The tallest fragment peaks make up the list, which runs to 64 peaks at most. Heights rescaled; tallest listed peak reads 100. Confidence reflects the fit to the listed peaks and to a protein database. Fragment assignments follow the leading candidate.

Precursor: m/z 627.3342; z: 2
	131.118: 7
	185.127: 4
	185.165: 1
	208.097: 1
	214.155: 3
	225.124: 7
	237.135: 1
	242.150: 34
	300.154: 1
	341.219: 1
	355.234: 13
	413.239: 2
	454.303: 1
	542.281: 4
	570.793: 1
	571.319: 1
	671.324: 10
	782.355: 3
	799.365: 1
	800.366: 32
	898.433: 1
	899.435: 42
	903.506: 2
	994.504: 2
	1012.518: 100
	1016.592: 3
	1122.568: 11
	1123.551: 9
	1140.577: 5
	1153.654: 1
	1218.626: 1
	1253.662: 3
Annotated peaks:
185.13	y1 +R(+10)
300.15	y2 +D
413.24	y3 +L
542.28	y4 +E
671.32	y5 +E
800.37	y6 +E
899.44	y7 +V
1012.52	y8 +L
1140.58	y9 +Q
570.79	y9^2
242.15	b2 +IQ
355.23	b3 +L
454.30	b4 +V
782.36	y6-18
994.50	y8-18
1122.57	y9-18
1123.55	y9-17
225.12	b2-17
214.16	a2
1253.66	p
341.22	internal QLV
Top candidate: IQLVEEELDR(+10), almost certain
Elemental formula: C47[13C]6H90N10[15N]4O20
Precursor mass error: -0.0 ppm
Share of listed intensity explained: 93%
Bond coverage: 9 of 9
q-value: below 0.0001
Measured neutral mass: 1252.654 Da

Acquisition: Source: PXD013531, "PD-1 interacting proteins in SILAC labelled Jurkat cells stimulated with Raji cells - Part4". Biological source: Homo sapiens. Experimental condition: strain: Jurkat T cells with heavy-labelled Raji B cells; material: PD-1-OST affinity-purified complexes from cell lysate; extract: Strep-Tactin affinity purification. Enzyme: trypsin. For these measurements the instrument was Orbitrap Fusion Lumos. Fragment peaks have been charge-reduced to 1+ wherever their charge could be determined.